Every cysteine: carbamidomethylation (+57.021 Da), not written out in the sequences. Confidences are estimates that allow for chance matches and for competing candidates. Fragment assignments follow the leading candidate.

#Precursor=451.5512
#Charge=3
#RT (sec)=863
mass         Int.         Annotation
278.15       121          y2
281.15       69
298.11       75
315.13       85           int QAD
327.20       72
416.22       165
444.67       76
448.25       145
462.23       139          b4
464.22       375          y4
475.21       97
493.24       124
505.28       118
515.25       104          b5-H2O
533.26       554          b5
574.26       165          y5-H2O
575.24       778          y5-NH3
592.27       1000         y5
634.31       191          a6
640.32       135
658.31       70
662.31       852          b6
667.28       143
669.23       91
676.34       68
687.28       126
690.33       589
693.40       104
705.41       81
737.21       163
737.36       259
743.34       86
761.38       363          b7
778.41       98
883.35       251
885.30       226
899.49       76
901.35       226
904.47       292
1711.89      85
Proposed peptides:
  KFADAEVQADMK, 90%
Modifications: none | Molecular formula: C58H93N15O20S | Protein: Heat shock protein 70 (PDIGIT_LOCUS3499, A0A9W4XRU6) | Protein positions: 75-86 | Precursor neutral mass: 1351.632 Da

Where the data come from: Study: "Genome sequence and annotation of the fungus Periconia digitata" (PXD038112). Sample organism: Periconia digitata. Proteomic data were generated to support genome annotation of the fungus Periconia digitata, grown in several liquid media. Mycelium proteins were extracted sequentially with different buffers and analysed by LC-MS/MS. Sample conditions: strain: Y3 (CNCM I-4278); material: mycelium. The peptides come from proteins digested with trypsin. Instrument | timsTOF Pro.